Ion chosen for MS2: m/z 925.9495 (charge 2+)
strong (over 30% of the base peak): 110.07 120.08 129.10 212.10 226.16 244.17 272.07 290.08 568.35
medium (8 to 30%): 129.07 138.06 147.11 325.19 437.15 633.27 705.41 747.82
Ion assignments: 147.11 [y1], 244.17 [y2], 568.35 [y5], 705.41 [y6], 290.08 [b2], 437.15 [b3], 747.82 [b12^2+], 129.10 [y1-18], 226.16 [y2-18], 272.07 [b2-18], 633.27 [b5-18], 212.10 [int PN], 325.19 [int PNL], 110.07 [imm. H], 120.08 [imm. F]
Likeliest peptide: EC[Carbamidomethyl]FLTHKDDHPNLPK
Confidence: 99%
Also possible: none in contention
Monoisotopic mass: 1849.8781 Da
Neutral mass: 1849.884 Da
Peptide ends: one end was not made by the enzyme
Order not shown by the fragments: E1-C2, L4-D9, P11-N12

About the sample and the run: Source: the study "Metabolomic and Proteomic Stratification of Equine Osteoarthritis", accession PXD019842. Sample source (organism): Equus caballus. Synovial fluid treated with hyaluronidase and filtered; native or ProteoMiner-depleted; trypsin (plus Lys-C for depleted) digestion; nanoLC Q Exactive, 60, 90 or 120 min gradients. Conditions of this sample: material: synovial fluid; extract: native (no depletion). Digest: trypsin. Acquired on Q Exactive.